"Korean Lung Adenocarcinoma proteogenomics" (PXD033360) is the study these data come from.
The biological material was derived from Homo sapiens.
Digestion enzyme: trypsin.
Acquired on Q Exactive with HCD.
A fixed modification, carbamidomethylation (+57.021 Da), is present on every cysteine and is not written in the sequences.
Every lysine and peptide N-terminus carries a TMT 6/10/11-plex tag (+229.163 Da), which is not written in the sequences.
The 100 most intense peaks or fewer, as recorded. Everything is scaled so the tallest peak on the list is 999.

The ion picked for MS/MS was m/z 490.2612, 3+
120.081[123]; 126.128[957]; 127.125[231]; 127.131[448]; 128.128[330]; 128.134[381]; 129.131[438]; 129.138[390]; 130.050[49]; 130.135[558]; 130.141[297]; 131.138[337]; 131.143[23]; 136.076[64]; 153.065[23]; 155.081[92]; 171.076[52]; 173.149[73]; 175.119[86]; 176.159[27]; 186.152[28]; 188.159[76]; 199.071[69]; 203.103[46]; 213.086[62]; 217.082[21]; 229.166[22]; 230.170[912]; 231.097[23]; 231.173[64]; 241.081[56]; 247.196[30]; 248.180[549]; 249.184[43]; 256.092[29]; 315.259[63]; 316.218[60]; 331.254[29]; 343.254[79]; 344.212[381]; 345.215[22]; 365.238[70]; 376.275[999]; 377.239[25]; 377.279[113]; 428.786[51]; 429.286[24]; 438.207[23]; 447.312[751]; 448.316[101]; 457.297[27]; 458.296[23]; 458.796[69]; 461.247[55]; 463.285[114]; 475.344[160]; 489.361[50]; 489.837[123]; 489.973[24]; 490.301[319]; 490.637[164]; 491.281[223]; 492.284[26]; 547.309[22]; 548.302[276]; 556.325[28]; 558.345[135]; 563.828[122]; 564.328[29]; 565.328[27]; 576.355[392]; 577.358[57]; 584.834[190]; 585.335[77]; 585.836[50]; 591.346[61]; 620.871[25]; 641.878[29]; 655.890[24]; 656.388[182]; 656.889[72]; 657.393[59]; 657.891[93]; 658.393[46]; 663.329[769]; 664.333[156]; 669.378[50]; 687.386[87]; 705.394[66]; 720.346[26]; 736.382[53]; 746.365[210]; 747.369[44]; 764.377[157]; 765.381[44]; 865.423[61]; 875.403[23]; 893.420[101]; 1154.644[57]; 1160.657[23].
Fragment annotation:
376.275  y1
447.312  y2
576.355  y3
705.394  y4
344.212  b1
548.302  b3
663.329  b4
764.377  b5
893.420  b6
558.345  y3-H2O
687.386  y4-H2O
746.365  b5-H2O
875.403  b6-H2O
316.218  a1
463.285  a2
736.382  a5
865.423  a6
199.071  internal DT-H2O
203.103  internal TE-CO
213.086  internal TE-H2O
217.082  internal DT
231.097  internal TE
120.081  immonium F
230.170  whole tag
126.128  tag reporter
127.125  tag reporter
127.131  tag reporter
128.128  tag reporter
128.134  tag reporter
129.131  tag reporter
129.138  tag reporter
130.135  tag reporter
130.141  tag reporter
131.138  tag reporter
131.143  tag reporter
231.173  whole tag M+1
345.215  b1 M+1
377.279  y1 M+1
448.316  y2 M+1
577.358  y3 M+1
664.333  b4 M+1
747.369  b5-H2O M+1
765.381  b5 M+1
Candidates, best first:
1) NFGDTEEAK, probability 0.99
Modified residues: only the fixed ones
Monoisotopic mass: 1467.7611 Da
Precursor mass error: +0.4 ppm
Backbone bonds with an ion: 7 of 8
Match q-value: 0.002
Protein: Alpha-1-antitrypsin (SERPINA1, P01009)
Species: Homo sapiens
Precursor neutral mass: 1467.762 Da